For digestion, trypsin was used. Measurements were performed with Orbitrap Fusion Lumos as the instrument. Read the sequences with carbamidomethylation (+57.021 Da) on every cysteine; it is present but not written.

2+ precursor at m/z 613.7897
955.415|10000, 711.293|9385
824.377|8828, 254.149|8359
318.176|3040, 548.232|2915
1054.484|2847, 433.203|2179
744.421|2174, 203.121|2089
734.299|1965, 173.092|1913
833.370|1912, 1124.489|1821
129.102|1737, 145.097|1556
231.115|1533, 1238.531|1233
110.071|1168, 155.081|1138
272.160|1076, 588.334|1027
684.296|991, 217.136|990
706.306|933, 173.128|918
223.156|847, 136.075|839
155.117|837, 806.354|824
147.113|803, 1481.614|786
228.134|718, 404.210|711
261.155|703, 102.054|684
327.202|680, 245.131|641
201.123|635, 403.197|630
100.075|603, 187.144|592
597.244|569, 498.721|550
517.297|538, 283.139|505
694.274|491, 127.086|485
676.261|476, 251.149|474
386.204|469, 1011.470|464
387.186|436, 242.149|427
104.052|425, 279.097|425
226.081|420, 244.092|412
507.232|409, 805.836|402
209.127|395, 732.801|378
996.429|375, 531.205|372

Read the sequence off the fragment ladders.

Neutral precursor mass: 1225.565 Da, from m/z 613.7897 at charge 2+.

The y-ion series, read from the C-terminus, with a start of 19.018 (water plus a proton):
y1 147.113: +128.095 = K
y2 261.155: +114.042 = N
y3 318.176: +57.021 = G
y4 433.203: +115.027 = D
y5 548.232: +115.029 = D
y6 711.293: +163.061 = Y
y7 824.377: +113.084 = L/I
y8 955.415: +131.038 = M
y9 1054.484: +99.069 = V
Beyond the last y ion, up to the whole peptide (MH+): 172.09 = perhaps A + T (order unknown)

b series, N-terminal residue first, counted from a proton (1.007):
b2 173.092: +172.085 = perhaps A + T (order unknown)
b3 272.160: +99.068 = V
b4 403.197: +131.037 = M

The steps fix <172.085>VMLYDDGNK, where a mass stands for residues that they leave open. L stands for leucine or isoleucine, which have the same mass.

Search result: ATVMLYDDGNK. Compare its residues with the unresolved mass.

172.085: AT, 172.085 by calculation
Peptide mass: 1225.565 Da (calculated).

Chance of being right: 0.99
Annotated peaks:
- imm(M), 104.052
- y1-H2O+, 129.102
- imm(Y), 136.075
- a2+, 145.097
- y1+, 147.113
- b2-H2O+, 155.081
- b2+, 173.092
- internal TV-CO, 173.128
- internal TV, 201.123
- internal VM-CO, 203.121
- internal ML-CO, 217.136
- internal VM, 231.115
- internal ML, 245.131
- b3-H2O+, 254.149
- y2+, 261.155
- b3+, 272.160
- internal YD, 279.097
- y3+, 318.176
- b4+, 403.197
- y4+, 433.203
- y5-NH3+, 531.205
- y5+, 548.232
- y6+, 711.293
- y7+, 824.377
- y8+, 955.415
- y9+, 1054.484